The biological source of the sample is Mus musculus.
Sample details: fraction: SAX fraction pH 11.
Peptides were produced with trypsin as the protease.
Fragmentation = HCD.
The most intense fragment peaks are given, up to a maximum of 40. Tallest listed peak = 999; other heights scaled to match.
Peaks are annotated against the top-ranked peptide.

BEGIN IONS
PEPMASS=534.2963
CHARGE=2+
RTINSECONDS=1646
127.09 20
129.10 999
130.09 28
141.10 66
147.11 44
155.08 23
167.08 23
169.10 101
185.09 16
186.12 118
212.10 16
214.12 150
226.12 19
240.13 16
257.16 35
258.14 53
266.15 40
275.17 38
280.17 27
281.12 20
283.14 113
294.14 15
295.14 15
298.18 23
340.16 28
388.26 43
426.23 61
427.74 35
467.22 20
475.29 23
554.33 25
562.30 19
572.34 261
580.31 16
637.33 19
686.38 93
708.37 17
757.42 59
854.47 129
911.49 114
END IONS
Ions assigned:
147.11 → y1+
275.17 → y2+
388.26 → y3+
475.29 → y4+
572.34 → y5+
686.38 → y6+
757.42 → y7+
854.47 → y8+
427.74 → y8++
911.49 → y9+
214.12 → b2+
130.09 → y1-NH3+
257.16 → y2-H2O+
258.14 → y2-NH3+
554.33 → y5-H2O+
129.10 → a1+
186.12 → a2+
127.09 → internal-GP-CO
141.10 → internal-PA-CO
155.08 → internal-GP
167.08 → internal-PS-H2O
169.10 → internal-PA
185.09 → internal-PS
212.10 → internal-NP
226.12 → internal-GPA
280.17 → internal-PSL-H2O
283.14 → internal-PAN
298.18 → internal-PSL
340.16 → internal-GPAN
426.23 → internal-PSLQ
467.22 → internal-PANPS
580.31 → internal-PANPSL
Call: [Carbamidomethyl]-VGPANPSLQK
Estimated probability: 85%
Calculated mass: 1066.5771 Da
Backbone bonds with an ion: 9 of 9
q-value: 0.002
Source protein: Carbonic anhydrase 1 (Ca1, P13634)
Precursor neutral mass: 1066.578 Da
Order not fixed by the main ion series: none